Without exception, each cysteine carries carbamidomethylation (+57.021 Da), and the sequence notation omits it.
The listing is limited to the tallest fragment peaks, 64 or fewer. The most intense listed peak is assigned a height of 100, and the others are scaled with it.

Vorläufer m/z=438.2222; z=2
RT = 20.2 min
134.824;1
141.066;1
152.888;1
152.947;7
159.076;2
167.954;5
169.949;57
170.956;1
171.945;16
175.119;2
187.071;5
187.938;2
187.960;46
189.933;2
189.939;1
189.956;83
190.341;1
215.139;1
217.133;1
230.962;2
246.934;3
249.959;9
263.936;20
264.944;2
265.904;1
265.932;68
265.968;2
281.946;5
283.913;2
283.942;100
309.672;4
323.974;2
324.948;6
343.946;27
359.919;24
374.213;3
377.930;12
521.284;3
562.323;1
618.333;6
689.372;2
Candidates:
#1 GEAPFAQR (confidence 90%)
Mods: none; Chemical formula: C38H58N12O12; Mass error: +0.2 ppm; Intensity explained: 5%; Bond coverage: 5 of 7; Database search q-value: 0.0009; From protein: Cytochrome c oxidase assembly factor 3 homolog, mitochondrial (COA3, Q9Y2R0); Organism: Homo sapiens; Order not shown by the fragments: G1-E2, A6-Q7
Assigned peaks: a2 (159.076), y1 (175.119), b2 (187.071), y5 2+ (309.672), y3 (374.213), y4 (521.284), y5 (618.333), y6 (689.372)

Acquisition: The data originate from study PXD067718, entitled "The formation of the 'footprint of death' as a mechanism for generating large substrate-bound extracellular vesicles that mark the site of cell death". Material from Homo sapiens was analysed. Sample details: strain: A431; treatment: BH3-mimetic cocktail (ABT-737 plus S63845); dose: 2.5 µM ABT-737, 0.5 µM S63845. Digest: trypsin. Instrument: Orbitrap Eclipse; fragmentation: HCD.